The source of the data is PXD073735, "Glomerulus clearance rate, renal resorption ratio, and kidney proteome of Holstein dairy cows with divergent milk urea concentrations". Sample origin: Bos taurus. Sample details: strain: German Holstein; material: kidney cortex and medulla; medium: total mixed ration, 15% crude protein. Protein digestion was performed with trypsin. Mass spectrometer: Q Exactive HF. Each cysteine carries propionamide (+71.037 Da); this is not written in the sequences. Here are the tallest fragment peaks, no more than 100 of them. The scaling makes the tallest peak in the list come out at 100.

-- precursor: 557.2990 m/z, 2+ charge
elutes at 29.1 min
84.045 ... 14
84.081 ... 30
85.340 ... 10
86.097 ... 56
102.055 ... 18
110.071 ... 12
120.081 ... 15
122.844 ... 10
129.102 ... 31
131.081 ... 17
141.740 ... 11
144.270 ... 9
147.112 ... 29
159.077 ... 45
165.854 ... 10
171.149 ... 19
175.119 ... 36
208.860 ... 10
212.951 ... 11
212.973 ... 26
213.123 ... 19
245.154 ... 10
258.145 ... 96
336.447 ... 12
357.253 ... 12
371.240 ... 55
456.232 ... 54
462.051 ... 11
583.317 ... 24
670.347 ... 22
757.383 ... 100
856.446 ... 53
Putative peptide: SAVVSSPDPVR
Conf.: almost certain
Modified residues: none; Calculated mass: 1112.5826 Da; Error: +0.8 ppm; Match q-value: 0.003; Observed mass: 1112.583 Da; Residues the ladder does not order: S1-A2, P7-D8, P9-V10
Peak assignments:
757.383	y7
258.145	b3
371.240	y3
856.446	y8
159.077	b2
175.119	y1
583.317	y5
670.347	y6
131.081	a2